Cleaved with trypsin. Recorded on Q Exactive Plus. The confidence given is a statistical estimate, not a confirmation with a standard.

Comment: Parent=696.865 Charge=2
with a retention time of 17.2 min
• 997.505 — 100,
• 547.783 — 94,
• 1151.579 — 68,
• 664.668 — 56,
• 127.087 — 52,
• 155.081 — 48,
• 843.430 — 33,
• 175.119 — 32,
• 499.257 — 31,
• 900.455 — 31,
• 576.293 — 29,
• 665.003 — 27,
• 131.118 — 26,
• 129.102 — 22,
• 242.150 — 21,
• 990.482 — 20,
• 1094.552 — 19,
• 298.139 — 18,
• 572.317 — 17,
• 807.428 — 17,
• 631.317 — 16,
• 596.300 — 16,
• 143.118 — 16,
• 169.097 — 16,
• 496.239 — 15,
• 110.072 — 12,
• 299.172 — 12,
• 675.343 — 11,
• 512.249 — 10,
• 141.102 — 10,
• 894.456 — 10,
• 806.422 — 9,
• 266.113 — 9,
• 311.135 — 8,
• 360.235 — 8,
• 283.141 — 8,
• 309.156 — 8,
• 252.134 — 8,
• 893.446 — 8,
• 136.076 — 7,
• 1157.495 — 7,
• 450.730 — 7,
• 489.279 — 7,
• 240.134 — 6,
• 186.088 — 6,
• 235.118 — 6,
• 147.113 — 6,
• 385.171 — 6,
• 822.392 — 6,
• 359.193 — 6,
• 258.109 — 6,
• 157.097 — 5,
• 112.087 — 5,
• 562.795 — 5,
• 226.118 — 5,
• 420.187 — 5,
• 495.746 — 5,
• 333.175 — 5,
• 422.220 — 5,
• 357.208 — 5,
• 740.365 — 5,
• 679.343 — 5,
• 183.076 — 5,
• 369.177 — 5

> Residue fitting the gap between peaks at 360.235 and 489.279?
The residue matching the gap of 129.044 is glutamate (E), residue mass 129.043.

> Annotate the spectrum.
{"175.12": "y1", "360.24": "y3", "489.28": "y4", "675.34": "y6", "843.43": "y8", "422.22": "y8 2+", "900.46": "y9", "450.73": "y9 2+", "997.51": "y10", "499.26": "y10 2+", "1094.55": "y11", "547.78": "y11 2+", "1151.58": "y12", "576.29": "y12 2+", "242.15": "b2", "299.17": "b3", "631.32": "y13-H2O 2+", "127.09": "GP-CO internal", "141.10": "PA-CO internal", "155.08": "GP internal", "169.10": "PA internal", "186.09": "QG internal", "226.12": "GPA internal", "252.13": "GPP internal", "258.11": "AGE internal", "283.14": "QGP internal", "309.16": "GPPG internal", "112.09": "Imm-R-NH3"}

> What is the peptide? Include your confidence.
IQGPPGPAGEEGKR 0.99

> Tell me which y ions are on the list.
y1, y3, y4, y6, y8, y9, y10, y11 and y12.